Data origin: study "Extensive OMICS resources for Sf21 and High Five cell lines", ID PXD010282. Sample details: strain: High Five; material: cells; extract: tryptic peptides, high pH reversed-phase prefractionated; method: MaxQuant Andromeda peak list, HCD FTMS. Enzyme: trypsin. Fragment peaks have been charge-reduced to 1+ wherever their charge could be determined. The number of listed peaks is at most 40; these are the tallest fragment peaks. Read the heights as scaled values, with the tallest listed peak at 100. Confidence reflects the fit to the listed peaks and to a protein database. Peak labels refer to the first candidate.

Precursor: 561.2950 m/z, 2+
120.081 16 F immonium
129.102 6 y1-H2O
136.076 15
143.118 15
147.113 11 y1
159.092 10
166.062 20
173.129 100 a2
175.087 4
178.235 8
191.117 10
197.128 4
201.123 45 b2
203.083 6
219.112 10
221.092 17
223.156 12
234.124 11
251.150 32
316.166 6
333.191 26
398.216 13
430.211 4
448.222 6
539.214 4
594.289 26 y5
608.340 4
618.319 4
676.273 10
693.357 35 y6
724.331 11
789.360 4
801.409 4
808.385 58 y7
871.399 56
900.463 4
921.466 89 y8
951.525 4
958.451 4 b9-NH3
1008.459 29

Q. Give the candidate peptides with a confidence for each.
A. SILDVGNFEK (confidence 99%)

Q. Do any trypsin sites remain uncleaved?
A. None were missed.

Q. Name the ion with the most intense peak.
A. That peak, m/z 173.129, is a2: the first 2 residues (SI), charge 1+, minus CO.

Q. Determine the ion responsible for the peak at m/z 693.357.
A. The ion observed at m/z 693.357 is y6. It represents the last 6 residues (VGNFEK), charge 1+.

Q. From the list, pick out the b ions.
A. b2.